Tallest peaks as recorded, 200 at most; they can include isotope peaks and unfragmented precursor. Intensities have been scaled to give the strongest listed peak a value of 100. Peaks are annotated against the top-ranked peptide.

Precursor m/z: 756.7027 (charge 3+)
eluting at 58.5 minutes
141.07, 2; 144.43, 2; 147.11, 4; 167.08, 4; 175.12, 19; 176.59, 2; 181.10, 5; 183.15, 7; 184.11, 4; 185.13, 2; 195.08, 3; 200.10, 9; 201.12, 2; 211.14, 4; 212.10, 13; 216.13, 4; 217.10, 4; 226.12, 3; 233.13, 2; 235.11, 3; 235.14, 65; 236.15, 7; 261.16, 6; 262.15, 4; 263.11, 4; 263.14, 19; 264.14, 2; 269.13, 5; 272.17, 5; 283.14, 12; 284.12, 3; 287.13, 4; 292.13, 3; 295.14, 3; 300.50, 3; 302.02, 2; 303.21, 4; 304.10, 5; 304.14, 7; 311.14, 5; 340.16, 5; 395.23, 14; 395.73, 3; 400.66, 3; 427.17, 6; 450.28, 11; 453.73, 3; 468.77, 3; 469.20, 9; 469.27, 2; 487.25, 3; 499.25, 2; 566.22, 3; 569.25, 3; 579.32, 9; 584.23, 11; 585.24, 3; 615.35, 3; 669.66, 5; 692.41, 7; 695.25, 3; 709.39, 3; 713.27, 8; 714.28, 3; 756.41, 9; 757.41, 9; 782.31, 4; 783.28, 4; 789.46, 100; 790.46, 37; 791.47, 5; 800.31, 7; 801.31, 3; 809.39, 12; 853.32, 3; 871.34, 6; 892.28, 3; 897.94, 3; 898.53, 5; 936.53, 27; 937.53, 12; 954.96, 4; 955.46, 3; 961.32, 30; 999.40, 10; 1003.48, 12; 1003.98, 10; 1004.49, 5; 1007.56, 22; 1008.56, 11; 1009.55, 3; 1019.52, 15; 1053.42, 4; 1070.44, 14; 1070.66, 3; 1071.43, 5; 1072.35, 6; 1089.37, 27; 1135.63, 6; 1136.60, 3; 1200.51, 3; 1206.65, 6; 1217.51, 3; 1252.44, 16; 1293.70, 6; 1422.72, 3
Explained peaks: 175.12 (y1 +R); 303.21 (y2 +K); 450.28 (y3 +F); 579.32 (y4 +E); 692.41 (y5 +L); 789.46 (y6 +P); 395.23 (y6²⁺); 936.53 (y7 +F); 468.77 (y7²⁺); 1007.56 (y8 +A); 1135.63 (y9 +Q); 1206.65 (y10 +A); 1293.70 (y11 +S); 1422.72 (y12 +E); 897.94 (y16²⁺); 954.96 (y17²⁺ +N); 1003.48 (y18²⁺ +P); 263.14 (b2 +VY); 235.14 (a2); 183.15 (int PL-CO); 184.11 (int PN-CO); 200.10 (int AQ); 211.14 (int PL); 212.10 (int PN); 287.13 (int SAQ); 340.16 (int PNGA); 469.20 (int PNGAE); 487.25 (int FPLE); 584.23 (int PNGAED); 615.35 (int PLEFK); 236.15 (a2+i); 264.14 (b2+i); 395.73 (y6²⁺+i); 469.27 (y7²⁺+i); 585.24 (int PNGAED+i); 790.46 (y6+i); 791.47 (y6+2i); 937.53 (y7+i); 955.46 (y17²⁺+i); 1003.98 (y18²⁺+i); 1008.56 (y8+i)
Top candidate: VYPNGAEDESAQAFPLEFKR
Match confidence: 99%
Modified residues: none
Formula: C102H150N26O33
Calculated mass: 2267.0859 Da
Share of listed intensity explained: 58%
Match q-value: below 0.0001
Organism: Bos taurus
Precursor neutral mass: 2267.086 Da
Order not shown by the fragments: V1-Y2, G5-D8

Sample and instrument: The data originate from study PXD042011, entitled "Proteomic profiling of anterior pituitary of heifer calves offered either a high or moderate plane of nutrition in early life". The sample analysed here came from Bos taurus. Recorded for this sample: material: anterior pituitary; time: 21 weeks of age. Protease used: trypsin. Data were collected with HCD fragmentation on Q Exactive HF.